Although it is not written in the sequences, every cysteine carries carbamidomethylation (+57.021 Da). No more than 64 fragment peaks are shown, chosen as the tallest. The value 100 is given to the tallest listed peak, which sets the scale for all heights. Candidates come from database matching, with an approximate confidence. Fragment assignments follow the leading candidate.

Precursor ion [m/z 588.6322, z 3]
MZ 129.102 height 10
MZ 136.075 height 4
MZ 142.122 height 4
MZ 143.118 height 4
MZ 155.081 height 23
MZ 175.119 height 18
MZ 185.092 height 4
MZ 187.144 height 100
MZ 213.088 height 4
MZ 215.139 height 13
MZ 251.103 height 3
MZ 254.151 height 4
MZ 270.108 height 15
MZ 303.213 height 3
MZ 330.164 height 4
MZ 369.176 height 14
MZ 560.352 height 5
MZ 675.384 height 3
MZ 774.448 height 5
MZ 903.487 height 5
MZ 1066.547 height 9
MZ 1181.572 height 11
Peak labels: 175.119 (y(1)+); 303.213 (y(2)+); 560.352 (y(4)+); 675.384 (y(5)+); 774.448 (y(6)+); 903.487 (y(7)+); 1066.547 (y(8)+); 1181.572 (y(9)+); 215.139 (b(2)+); 330.164 (b(3)+); 187.144 (a(2)+); 155.081 (internal PG); 185.092 (internal DP-CO); 213.088 (internal DP); 254.151 (internal PGV); 270.108 (internal DPG); 369.176 (internal DPGV); 136.075 (immonium Y)
Suggested sequence: TLDPGVDYEVDEKKR
Posterior probability: 0.99
Formula: C76H122N20O28; Precursor mass error: +0.6 ppm; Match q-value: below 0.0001; Order not fixed by the main ion series: T1-L2, P4-V6, E12-K13

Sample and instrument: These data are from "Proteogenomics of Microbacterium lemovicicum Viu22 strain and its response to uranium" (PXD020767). Source organism: Microbacterium sp. LEw-1055. Proteins were proteolysed with trypsin. Instrument = Q Exactive HF.